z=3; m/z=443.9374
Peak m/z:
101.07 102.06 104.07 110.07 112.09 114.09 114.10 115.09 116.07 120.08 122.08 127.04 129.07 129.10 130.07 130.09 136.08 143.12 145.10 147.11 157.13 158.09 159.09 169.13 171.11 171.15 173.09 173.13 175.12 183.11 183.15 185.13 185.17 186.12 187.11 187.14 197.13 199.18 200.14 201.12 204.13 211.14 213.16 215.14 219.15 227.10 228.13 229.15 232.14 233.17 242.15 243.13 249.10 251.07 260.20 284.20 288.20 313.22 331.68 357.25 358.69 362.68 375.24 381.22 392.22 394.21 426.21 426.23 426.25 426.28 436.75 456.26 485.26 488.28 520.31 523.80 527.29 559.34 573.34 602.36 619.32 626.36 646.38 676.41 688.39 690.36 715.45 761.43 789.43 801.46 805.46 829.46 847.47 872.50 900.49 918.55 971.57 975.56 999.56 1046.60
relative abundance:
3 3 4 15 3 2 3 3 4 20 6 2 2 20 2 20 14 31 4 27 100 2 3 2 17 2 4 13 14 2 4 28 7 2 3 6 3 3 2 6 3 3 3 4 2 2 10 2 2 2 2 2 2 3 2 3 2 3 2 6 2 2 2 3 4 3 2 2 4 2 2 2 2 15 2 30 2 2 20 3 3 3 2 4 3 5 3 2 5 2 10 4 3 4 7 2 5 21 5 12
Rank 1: ALVAGIERYPLK
Probability: 99%
Next best: n/a
Mods: none; Chemical formula: C62H104N16O16; Backbone bonds with an ion: 10 of 11; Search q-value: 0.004; Observed mass: 1328.790 Da; Peptide ends: one end was not made by the enzyme
Annotated peaks: 101.07: internal AG-CO; 102.06: immonium E; 112.09: immonium R-NH3; 129.07: internal AG; 129.10: y1-H2O; 130.09: y1-NH3; 136.08: immonium Y; 143.12: internal VA-CO; 147.11: y1; 157.13: a2; 171.11: internal VA; 183.15: internal PL-CO; 185.13: b2; 185.17: internal LV-CO; 211.14: internal PL; 213.16: internal LV; 215.14: internal IE-CO; 228.13: internal VAG; 242.15: internal AGI; 243.13: internal IE; 260.20: y2; 284.20: b3; 357.25: y3; 456.26: internal GIER; 488.28: y8++; 520.31: y4; 523.80: y9++; 527.29: b10-NH3++; 573.34: y10++; 676.41: y5; 805.46: y6; 918.55: y7; 975.56: y8; 1046.60: y9

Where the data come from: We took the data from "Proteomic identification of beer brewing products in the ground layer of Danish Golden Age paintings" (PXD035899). Experimental condition: material: painting ground layer (canvas). Protein cleavage by trypsin. Peptides were fragmented with HCD and the spectra were recorded on Q Exactive HF.